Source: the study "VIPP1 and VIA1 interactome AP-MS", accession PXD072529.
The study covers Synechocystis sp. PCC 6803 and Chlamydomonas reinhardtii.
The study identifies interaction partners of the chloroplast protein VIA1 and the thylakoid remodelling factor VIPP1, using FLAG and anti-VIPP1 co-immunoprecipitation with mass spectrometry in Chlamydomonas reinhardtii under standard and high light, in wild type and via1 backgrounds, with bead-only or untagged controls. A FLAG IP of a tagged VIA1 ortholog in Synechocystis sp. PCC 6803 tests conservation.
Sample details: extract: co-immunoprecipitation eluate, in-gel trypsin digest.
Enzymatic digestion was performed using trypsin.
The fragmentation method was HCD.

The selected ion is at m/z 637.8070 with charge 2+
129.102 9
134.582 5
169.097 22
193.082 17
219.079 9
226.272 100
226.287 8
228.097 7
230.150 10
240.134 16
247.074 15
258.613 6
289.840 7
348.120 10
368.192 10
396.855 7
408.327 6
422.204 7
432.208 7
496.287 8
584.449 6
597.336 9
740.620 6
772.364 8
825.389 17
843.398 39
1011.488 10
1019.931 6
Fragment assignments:
- 193.082: y(2)
- 219.079: a(2)
- 240.134: int(AAP)
- 247.074: b(2)
- 348.120: b(3)
- 368.192: int(PGAAA)
- 422.204: b(9)++
- 432.208: y(5)
- 772.364: b(8)
- 825.389: b(9)-H2O
- 843.398: b(9)
- 1011.488: b(11)
Peptide call: N(+0.98)MTKPGAAAPAASS (0.90)
Mods: deamidation on N1
Chemical formula: C52H87N15O20S
Precursor mass error: +1.7 ppm
Bonds covered: 6 of 13
Taxon: Chlamydomonas reinhardtii
Precursor neutral mass: 1273.599 Da